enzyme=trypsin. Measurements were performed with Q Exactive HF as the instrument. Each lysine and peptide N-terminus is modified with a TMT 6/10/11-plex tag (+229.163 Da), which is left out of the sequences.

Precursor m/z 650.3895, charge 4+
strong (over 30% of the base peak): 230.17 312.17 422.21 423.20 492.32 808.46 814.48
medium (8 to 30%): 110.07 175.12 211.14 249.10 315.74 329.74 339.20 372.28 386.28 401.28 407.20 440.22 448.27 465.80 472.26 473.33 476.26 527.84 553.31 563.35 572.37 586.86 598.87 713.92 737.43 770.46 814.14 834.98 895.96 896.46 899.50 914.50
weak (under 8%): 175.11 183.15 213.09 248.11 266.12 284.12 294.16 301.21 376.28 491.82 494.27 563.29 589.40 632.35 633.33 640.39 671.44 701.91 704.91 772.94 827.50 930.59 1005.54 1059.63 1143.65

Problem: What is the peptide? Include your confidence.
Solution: AKLPDAAATELEELVGKR (confidence 99%)

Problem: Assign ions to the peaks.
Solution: 175.12 (y1); 230.17 (intact tag); 284.12 (PDA internal); 301.21 (b1); 329.74 (b2^2); 386.28 (b3^2); 401.28 (y5^2); 465.80 (y6^2); 492.32 (b5^2); 527.84 (b6^2); 563.35 (b7^2); 572.37 (y3-NH3); 586.86 (y8^2); 589.40 (y3); 598.87 (b8^2); 640.39 (b9-H2O^2); 671.44 (y4-NH3); 701.91 (y10^2); 704.91 (b10-H2O^2); 713.92 (b10^2); 737.43 (y11^2); 770.46 (b11^2); 772.94 (y12^2); 808.46 (y13^2); 834.98 (b12^2); 899.50 (b13^2); 914.50 (y15^2); 930.59 (y6); 1059.63 (y7)

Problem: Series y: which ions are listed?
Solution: y1, y3, y5, y6, y7, y8, y10, y11, y12, y13 and y15.

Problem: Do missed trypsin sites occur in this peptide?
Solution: No cut occurred after K2 and K17, so the count is 2.